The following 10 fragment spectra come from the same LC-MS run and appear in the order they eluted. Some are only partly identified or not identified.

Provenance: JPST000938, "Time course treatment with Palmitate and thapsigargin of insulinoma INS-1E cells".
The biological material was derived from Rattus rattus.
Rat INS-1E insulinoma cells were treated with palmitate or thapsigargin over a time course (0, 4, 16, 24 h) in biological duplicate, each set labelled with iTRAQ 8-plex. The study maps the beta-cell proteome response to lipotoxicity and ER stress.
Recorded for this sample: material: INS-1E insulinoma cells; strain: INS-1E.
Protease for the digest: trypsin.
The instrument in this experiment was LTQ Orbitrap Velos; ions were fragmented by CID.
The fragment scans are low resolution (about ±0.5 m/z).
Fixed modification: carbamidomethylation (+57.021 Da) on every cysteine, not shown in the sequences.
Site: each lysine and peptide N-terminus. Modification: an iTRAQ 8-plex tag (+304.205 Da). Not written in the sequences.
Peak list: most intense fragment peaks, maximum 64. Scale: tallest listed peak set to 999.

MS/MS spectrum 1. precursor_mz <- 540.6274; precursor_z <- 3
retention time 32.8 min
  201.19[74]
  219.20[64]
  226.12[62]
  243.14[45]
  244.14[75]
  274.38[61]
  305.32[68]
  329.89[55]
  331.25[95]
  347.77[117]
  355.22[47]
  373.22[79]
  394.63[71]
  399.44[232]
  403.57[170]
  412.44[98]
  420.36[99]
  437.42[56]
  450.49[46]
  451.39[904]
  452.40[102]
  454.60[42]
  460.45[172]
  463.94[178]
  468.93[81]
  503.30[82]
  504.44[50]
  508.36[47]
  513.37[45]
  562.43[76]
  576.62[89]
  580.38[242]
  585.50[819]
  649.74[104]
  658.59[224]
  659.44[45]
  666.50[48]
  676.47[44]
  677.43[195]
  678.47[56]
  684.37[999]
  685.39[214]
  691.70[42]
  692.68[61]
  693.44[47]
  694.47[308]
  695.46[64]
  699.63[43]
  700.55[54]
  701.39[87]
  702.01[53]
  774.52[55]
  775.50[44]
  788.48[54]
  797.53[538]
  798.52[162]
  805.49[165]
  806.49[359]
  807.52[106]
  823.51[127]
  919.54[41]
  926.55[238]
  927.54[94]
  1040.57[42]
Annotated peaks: {"y1 +K": 451.39, "y2 +E": 580.38, "y3 +N": 694.47, "y3++": 347.77, "y4 +E": 823.51, "y4++": 412.44, "y5++ +I": 468.93, "b1 +D": 420.36, "b3 +TY": 684.37, "b4 +I": 797.53, "b4++": 399.44, "b5 +E": 926.55, "b5++": 463.94, "b6 +N": 1040.57, "b7++ +E": 585.50, "y2-H2O": 562.43, "y3-H2O": 676.47, "y3-NH3": 677.43, "y4-H2O": 805.49, "y4-NH3": 806.49, "y5-NH3": 919.54, "b2-H2O": 503.30, "b7-H2O++": 576.62, "y1 isotope": 452.40, "y3-NH3 isotope": 678.47, "b3 isotope": 685.39, "y3 isotope": 695.46, "b4 isotope": 798.52, "y4-NH3 isotope": 807.52, "b5 isotope": 927.54}
Best candidate: DTYIENEK
ID confidence: 0.99
Modified residues: only the fixed ones
Bonds covered: 6 of 7

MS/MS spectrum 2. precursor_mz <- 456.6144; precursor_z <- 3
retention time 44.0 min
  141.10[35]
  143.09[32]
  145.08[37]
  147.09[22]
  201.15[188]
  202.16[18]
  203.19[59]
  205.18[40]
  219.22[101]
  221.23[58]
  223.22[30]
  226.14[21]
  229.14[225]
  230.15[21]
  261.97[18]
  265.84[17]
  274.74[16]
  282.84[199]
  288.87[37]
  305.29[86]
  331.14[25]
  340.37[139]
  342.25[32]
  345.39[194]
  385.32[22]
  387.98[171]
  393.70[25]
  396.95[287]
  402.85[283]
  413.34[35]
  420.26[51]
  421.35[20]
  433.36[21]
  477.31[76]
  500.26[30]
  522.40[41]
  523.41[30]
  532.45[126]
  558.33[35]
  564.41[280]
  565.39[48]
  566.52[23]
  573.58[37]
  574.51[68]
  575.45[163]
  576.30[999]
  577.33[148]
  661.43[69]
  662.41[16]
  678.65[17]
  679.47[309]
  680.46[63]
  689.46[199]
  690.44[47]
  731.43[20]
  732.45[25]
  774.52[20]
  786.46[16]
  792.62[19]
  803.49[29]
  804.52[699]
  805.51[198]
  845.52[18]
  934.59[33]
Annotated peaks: {"y2 +LK": 564.41, "y2++": 282.84, "y3 +D": 679.47, "y3++": 340.37, "y4 +L": 792.62, "y4++": 396.95, "b1 +D": 420.26, "b2 +G": 477.31, "b3 +V": 576.30, "b4 +L": 689.46, "b4++": 345.39, "b5 +D": 804.52, "b5++": 402.85, "y1-H2O": 433.36, "y4-H2O++": 387.98, "b3-H2O": 558.33, "y2 isotope": 565.39, "b3 isotope": 577.33, "y3 isotope": 680.46, "b4 isotope": 690.44, "b5 isotope": 805.51}
Best candidate: DGVLDLK
ID confidence: 0.99
Modified residues: only the fixed ones
Bonds covered: 5 of 6

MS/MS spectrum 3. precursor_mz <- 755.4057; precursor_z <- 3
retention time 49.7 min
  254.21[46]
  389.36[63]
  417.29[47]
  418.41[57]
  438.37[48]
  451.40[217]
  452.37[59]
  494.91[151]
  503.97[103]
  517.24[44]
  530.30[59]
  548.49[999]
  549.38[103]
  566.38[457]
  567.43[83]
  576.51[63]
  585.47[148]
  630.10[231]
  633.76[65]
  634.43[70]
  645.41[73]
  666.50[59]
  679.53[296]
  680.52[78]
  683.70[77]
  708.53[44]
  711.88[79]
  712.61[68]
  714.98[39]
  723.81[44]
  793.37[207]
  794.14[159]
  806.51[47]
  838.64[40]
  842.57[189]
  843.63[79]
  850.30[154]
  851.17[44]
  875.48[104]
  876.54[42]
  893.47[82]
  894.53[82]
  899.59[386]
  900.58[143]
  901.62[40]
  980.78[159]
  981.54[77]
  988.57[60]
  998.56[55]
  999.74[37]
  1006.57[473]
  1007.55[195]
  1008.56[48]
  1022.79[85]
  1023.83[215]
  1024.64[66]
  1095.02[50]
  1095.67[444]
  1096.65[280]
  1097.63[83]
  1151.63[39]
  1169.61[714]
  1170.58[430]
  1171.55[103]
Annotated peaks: {"y1 +K": 451.40, "y2 +D": 566.38, "y3 +L": 679.53, "y4 +Y": 842.57, "y5 +G": 899.59, "y6 +V": 998.56, "y7 +P": 1095.67, "y7++": 548.49, "y8++ +Y": 630.10, "b4": 634.43, "b6 +GD": 806.51, "b7 +S": 893.47, "b8 +L": 1006.57, "b8++": 503.97, "b9 +Y": 1169.61, "b9++": 585.47, "b12++ +PVG": 711.88, "b13++ +Y": 793.37, "b14++ +L": 850.30, "b7-H2O": 875.48, "b8-H2O": 988.57, "b8-H2O++": 494.91, "b9-H2O": 1151.63, "y1 isotope": 452.37, "y2 isotope": 567.43, "y3 isotope": 680.52, "y4 isotope": 843.63, "y5 isotope": 900.58, "y6 isotope": 999.74, "b8 isotope": 1007.55, "y7 isotope": 1096.65, "b9 isotope": 1170.58}
Best candidate: GSGQGDSLYPVGYLDK
ID confidence: 0.99
Modified residues: only the fixed ones
Bonds covered: 11 of 15

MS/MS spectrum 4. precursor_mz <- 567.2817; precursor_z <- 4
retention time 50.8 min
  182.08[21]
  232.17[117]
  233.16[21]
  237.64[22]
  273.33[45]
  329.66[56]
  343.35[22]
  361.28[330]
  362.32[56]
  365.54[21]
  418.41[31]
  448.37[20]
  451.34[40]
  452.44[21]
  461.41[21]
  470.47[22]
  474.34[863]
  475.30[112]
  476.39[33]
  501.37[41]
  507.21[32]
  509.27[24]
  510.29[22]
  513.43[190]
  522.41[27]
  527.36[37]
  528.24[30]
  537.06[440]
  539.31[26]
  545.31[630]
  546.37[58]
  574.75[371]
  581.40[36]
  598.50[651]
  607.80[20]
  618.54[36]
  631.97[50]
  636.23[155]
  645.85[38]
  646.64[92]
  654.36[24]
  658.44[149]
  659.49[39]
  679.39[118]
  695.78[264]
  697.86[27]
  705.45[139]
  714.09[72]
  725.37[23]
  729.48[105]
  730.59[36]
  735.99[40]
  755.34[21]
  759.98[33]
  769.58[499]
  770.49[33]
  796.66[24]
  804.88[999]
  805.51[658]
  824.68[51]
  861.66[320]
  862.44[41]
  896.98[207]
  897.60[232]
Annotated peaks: {"y2 +GR": 232.17, "y3 +E": 361.28, "y4 +L": 474.34, "y5 +A": 545.31, "y6 +L": 658.44, "y7 +A": 729.48, "b2 +SM[Oxidation]": 539.31, "b3 +D": 654.36, "b8++": 631.97, "b9++ +F": 705.45, "b10++ +Q": 769.58, "b11++ +A": 804.88, "b12++ +L": 861.66, "b13++ +A": 896.98, "y5-H2O": 527.36, "y3 isotope": 362.32, "y4 isotope": 475.30, "y5 isotope": 546.37, "y6 isotope": 659.49, "y7 isotope": 730.59}
Best candidate: SM[Oxidation]DELNHDFQALALEGR
ID confidence: 0.99
Modified residues: oxidation on M2
Bonds covered: 10 of 16

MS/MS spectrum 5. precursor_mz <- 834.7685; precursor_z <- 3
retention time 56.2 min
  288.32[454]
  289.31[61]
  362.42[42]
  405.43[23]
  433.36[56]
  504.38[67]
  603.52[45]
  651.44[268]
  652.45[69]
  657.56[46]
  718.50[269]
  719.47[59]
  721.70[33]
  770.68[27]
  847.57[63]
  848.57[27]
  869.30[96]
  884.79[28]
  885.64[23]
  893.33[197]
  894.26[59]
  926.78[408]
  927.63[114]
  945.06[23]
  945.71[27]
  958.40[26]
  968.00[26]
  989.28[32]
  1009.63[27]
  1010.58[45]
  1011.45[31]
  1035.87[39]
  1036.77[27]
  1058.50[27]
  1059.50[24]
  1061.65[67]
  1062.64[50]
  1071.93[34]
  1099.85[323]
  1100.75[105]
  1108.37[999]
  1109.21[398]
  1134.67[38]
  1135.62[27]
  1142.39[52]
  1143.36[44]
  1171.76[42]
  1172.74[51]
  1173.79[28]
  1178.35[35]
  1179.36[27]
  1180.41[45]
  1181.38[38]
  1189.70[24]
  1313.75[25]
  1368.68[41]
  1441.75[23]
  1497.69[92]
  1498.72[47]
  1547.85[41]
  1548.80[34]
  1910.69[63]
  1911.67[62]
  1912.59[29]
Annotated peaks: {"y2 +IR": 288.32, "y5 +TFD": 651.44, "y9": 1061.65, "y10 +Q": 1189.70, "y14++": 893.33, "y17++ +AVD": 1035.87, "b1 +G": 362.42, "b2 +A": 433.36, "b3 +A": 504.38, "b4 +V": 603.52, "b5 +D": 718.50, "b6 +E": 847.57, "b7 +Y": 1010.58, "b9 +FR": 1313.75, "b9++": 657.56, "b10 +Q": 1441.75, "b13++ +PVV": 869.30, "b14++ +D": 926.78, "b17++ +TFD": 1108.37, "a2": 405.43, "y5 isotope": 652.45, "b5 isotope": 719.47, "b7 isotope": 1011.45, "y9 isotope": 1062.64}
Best candidate: GAAVDEYFRQPVVDTFDIR
ID confidence: 0.99
Modified residues: only the fixed ones
Bonds covered: 12 of 18

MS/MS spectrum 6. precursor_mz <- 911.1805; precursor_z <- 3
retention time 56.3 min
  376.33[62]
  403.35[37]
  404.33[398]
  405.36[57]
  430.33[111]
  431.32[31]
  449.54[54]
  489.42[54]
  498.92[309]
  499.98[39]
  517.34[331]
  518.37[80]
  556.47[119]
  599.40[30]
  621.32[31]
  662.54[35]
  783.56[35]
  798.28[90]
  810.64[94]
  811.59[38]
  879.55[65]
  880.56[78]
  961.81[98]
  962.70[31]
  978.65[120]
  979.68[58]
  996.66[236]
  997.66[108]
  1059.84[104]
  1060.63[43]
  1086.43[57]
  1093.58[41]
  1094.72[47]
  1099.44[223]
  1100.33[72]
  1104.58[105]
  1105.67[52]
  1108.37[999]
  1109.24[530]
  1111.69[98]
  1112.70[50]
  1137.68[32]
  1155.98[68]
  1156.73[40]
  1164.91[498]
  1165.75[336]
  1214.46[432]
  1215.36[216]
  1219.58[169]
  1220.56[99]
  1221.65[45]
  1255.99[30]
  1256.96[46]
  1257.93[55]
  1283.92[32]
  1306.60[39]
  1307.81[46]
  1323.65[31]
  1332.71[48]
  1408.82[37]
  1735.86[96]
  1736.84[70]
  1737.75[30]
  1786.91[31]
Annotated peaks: {"y3 +RVR": 430.33, "y8++": 449.54, "y9 +V": 996.66, "y9++": 498.92, "y10 +D": 1111.69, "y10++": 556.47, "y12 +PD": 1323.65, "y12++": 662.54, "y15++ +GLT": 798.28, "y18++ +PTE": 961.81, "y20++ +PV": 1059.84, "y21++ +P": 1108.37, "y22++ +L": 1164.91, "b1 +V": 404.33, "b2 +L": 517.34, "b5 +PPV": 810.64, "b8 +PTE": 1137.68, "b10 +GL": 1307.81, "b11 +T": 1408.82, "b14 +PDD": 1735.86, "y5-NH3": 599.40, "y7-NH3": 783.56, "y8-NH3": 880.56, "y9-H2O": 978.65, "y10-H2O": 1093.58, "a1": 376.33, "a2": 489.42, "y21-H2O++ or y21-NH3++": 1099.44, "b1 isotope": 405.36, "y3 isotope": 431.32, "b2 isotope": 518.37, "b5 isotope": 811.59, "y9 isotope": 997.66, "y10 isotope": 1112.70, "b14 isotope": 1736.84}
Best candidate: VLPPVPTEGLTPDDVPALADRVR
ID confidence: 0.99
Modified residues: only the fixed ones
Bonds covered: 11 of 22

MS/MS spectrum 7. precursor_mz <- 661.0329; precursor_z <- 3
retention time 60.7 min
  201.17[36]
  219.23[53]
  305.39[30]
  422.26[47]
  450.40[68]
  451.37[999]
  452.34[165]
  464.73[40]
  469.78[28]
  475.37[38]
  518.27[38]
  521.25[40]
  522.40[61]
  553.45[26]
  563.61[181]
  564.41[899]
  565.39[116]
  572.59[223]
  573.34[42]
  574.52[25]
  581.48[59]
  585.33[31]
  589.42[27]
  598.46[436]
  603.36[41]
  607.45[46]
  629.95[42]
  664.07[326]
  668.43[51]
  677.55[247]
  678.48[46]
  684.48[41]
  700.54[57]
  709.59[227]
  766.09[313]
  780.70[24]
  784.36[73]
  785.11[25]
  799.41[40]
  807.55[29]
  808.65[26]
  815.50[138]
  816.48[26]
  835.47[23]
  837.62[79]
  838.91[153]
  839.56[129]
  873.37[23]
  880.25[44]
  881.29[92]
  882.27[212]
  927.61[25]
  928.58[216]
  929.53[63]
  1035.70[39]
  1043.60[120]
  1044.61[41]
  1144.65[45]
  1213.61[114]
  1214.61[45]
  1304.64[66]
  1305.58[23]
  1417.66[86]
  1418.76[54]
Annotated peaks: {"y1 +K": 451.37, "y2 +I": 564.41, "y3 +L": 677.55, "y4 +C": 837.62, "y5++ +T": 469.78, "b2 +FT": 553.45, "b3 +D": 668.43, "b4 +F": 815.50, "b5 +I": 928.58, "b5++": 464.73, "b6 +D": 1043.60, "b6++": 522.40, "b7 +T": 1144.65, "b7++": 572.59, "b8 +C": 1304.64, "b9 +L": 1417.66, "b9++": 709.59, "b10++ +I": 766.09, "b9-H2O++": 700.54, "y2 isotope": 565.39, "y3 isotope": 678.48, "b4 isotope": 816.48, "b5 isotope": 929.53, "b6 isotope": 1044.61, "b8 isotope": 1305.58, "b9 isotope": 1418.76}
Best candidate: FTDFIDTCLIK
ID confidence: 0.99
Modified residues: only the fixed ones
Bonds covered: 9 of 10

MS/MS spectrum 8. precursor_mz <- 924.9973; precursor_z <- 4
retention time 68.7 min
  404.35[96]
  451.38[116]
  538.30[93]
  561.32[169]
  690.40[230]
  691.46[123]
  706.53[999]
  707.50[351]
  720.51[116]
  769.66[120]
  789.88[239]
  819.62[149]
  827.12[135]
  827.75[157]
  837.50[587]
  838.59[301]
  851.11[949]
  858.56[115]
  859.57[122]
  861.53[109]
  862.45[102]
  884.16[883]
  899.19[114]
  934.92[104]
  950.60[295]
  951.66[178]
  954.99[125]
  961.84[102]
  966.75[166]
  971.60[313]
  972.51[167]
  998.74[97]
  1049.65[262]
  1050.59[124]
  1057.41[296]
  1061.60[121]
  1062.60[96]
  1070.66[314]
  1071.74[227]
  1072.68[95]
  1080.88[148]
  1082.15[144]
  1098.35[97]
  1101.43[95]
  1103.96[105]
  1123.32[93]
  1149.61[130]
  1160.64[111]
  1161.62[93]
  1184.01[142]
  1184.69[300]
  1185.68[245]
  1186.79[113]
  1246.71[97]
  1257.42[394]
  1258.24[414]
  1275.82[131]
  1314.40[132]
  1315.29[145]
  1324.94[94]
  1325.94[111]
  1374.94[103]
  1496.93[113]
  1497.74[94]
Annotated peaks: {"y1 +K": 451.38, "y2 +S": 538.30, "y4 +PA": 706.53, "y5 +L": 819.62, "y13++": 884.16, "y20++": 1257.42, "y21++ +N": 1314.40, "b1 +V": 404.35, "b5": 858.56, "b6 +L": 971.60, "b7 +V": 1070.66, "b8 +N": 1184.69, "y4 isotope": 707.50, "b6 isotope": 972.51, "b7 isotope": 1071.74, "b8 isotope": 1185.68}
Best candidate: VYGSFLVNPESGYNVSLLYDLENLPASK
ID confidence: 0.90
Modified residues: only the fixed ones
Bonds covered: 10 of 27

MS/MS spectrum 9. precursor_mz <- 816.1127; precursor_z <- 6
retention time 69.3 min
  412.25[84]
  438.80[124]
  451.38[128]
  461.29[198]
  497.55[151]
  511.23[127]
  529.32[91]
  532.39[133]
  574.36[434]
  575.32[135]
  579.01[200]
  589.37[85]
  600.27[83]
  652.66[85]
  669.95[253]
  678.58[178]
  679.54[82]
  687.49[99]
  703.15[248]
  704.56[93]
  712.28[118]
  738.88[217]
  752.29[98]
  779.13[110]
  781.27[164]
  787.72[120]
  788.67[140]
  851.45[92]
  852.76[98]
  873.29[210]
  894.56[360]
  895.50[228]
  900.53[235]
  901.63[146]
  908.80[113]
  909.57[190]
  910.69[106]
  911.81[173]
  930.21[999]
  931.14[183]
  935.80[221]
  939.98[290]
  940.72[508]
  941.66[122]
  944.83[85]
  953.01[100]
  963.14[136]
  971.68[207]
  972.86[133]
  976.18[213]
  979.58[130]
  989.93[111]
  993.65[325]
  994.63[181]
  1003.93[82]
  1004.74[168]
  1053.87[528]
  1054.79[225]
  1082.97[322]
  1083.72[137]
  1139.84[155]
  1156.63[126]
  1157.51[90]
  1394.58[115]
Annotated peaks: {"b4": 678.58, "b6 +SE": 894.56, "b7 +V": 993.65, "b8 +Y": 1156.63, "b14++ or y17++": 1053.87, "b4 isotope": 679.54, "b6 isotope": 895.50, "b7 isotope": 994.63, "b8 isotope": 1157.51}
Best candidate: ASNTSEVYFDGVKVPAENVLGEVGDGFKVAVNILNNGR
ID confidence: 0.80

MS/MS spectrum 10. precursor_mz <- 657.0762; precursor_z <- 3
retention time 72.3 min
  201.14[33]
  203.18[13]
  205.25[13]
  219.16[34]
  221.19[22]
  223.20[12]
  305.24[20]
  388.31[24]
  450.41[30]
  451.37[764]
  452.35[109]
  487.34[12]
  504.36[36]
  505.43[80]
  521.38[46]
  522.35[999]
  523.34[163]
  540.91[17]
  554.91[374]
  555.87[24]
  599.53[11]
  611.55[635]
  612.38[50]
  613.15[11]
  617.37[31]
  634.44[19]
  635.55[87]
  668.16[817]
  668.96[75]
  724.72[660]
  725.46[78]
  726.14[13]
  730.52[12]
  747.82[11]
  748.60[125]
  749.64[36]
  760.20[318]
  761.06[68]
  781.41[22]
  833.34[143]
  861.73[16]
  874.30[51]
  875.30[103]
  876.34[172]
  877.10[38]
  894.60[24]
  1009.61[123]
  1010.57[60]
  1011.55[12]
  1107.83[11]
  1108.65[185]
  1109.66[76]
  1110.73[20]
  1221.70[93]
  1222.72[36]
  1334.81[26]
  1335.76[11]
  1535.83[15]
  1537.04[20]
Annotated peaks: {"y1 +K": 451.37, "y2 +A": 522.35, "y3 +L": 635.55, "y4 +L": 748.60, "b3 +TLD": 634.44, "b4 +F": 781.41, "b5 +I": 894.60, "b6 +D": 1009.61, "b6++": 505.43, "b7 +V": 1108.65, "b7++": 554.91, "b8 +L": 1221.70, "b8++": 611.55, "b9 +L": 1334.81, "b9++": 668.16, "b10++ +L": 724.72, "b11++ +A": 760.20, "y2-H2O": 504.36, "y1 isotope": 452.35, "y2 isotope": 523.34, "y4 isotope": 749.64, "b6 isotope": 1010.57, "b7 isotope": 1109.66, "b8 isotope": 1222.72}
Best candidate: TLDFIDVLLLAK
ID confidence: 0.99
Modified residues: only the fixed ones
Bonds covered: 9 of 11